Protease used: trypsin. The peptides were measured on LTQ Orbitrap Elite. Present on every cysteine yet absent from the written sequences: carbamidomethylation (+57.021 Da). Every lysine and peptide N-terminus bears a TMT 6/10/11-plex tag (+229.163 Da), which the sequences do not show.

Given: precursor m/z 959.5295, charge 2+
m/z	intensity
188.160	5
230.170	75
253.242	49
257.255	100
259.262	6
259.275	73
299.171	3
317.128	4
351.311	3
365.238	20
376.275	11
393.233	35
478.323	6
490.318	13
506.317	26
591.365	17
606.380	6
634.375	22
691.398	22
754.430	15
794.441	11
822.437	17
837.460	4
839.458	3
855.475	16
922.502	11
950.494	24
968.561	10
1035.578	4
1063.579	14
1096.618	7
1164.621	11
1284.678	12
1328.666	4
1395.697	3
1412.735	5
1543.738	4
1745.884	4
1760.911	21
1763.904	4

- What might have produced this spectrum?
  YLQGMQLTYTNK
Chance of being right: 99%

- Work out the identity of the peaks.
  230.170 tag ion; 393.233 b1; 506.317 b2; 950.494 b6; 634.375 b3; 691.398 b4; 365.238 a1; 822.437 b5; 591.365 y3; 855.475 y5; 754.430 y4; 1063.579 b7; 490.318 y2; 1284.678 y9; 376.275 y1; 1164.621 b8; 794.441 a5; 922.502 a6; 968.561 y6; 1096.618 y7; 606.380 a3; 478.323 a2; 1412.735 y10; 317.128 int QGM; 1035.578 a7; 837.460 y5-H2O; 299.171 int LQG

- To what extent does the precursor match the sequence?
  Since the calculated m/z is 959.5291, the error works out to +0.5 ppm.

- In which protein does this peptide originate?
  VWFA domain-containing protein (MGAL_10B003084, A0A8B6ELM7), residues 503 to 514.

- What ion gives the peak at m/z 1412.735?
  That's y10 at m/z 1412.735, in other words the last 10 residues (QGMQLTYTNK), charge 1+.